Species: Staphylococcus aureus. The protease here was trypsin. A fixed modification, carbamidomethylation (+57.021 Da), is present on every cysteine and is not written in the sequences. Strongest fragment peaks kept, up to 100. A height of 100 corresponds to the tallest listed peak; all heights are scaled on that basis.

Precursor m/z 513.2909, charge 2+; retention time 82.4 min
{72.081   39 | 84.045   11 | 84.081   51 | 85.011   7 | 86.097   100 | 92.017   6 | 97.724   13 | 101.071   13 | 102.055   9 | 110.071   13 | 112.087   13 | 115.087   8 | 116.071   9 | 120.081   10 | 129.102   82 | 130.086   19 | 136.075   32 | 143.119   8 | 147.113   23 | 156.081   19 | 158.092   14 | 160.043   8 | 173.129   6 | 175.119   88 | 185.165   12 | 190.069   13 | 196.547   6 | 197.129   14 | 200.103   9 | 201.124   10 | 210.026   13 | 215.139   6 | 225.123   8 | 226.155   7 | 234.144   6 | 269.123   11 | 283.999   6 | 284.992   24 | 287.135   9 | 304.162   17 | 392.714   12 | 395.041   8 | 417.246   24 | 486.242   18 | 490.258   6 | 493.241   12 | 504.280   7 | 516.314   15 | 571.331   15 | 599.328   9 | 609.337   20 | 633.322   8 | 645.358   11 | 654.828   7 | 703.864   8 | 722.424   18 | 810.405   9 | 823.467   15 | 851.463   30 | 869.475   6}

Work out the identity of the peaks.
175.119 is y1 +R | 304.162 is y2 +E | 417.246 is y3 +I | 516.314 is y4 +V | 645.358 is y5 +E | 225.123 is b2 +(pyro)-QL | 609.337 is b5 +REV | 722.424 is b6 +I | 851.463 is b7 +E | 158.092 is y1-NH3 | 287.135 is y2-NH3 | 493.241 is b4-NH3 | 84.045 is a1 | 197.129 is a2 | 823.467 is a7 | 72.081 is immonium V | 86.097 is immonium L/I | 101.071 is immonium Q | 102.055 is immonium E | 112.087 is immonium R-NH3

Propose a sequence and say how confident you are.
(pyro)-QLREVIER
Match probability: 0.99

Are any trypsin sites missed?
1 missed: after R3.

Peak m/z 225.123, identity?
At m/z 225.123 the ion is b2, which denotes the first 2 residues (QL), charge 1+.

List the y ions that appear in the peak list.
y1, y2, y3, y4 and y5.